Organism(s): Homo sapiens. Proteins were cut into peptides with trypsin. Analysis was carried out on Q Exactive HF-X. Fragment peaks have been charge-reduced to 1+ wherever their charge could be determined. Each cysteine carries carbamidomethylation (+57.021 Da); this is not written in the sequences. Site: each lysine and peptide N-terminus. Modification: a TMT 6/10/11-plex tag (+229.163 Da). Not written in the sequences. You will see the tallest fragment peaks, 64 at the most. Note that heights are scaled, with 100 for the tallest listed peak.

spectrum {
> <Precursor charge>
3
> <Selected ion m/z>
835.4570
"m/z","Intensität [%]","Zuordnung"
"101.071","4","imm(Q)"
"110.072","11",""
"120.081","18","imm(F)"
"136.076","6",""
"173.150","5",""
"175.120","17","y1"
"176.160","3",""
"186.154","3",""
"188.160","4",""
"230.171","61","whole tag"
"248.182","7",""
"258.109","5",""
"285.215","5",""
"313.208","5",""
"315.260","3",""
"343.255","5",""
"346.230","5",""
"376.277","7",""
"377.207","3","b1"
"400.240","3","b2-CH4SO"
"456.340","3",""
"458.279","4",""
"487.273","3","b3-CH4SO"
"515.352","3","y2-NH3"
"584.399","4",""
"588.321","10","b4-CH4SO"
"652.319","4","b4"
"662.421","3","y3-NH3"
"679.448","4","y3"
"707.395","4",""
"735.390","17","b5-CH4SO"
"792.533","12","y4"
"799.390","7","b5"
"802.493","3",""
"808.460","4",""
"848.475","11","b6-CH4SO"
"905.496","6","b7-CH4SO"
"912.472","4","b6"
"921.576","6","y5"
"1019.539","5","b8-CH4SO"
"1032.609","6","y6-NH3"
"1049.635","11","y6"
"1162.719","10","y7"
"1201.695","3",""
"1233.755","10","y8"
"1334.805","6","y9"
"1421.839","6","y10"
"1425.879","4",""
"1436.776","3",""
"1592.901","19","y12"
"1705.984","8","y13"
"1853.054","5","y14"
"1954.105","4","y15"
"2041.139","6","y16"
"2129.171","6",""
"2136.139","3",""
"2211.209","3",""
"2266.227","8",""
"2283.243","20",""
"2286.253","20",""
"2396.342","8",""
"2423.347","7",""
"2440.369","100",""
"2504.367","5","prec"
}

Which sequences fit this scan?
M[+15.9949]SSTFIGNSTAIQELFKR, probability 99%

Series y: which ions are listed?
y1, y3, y4, y5, y6, y7, y8, y9, y10, y12, y13, y14, y15 and y16.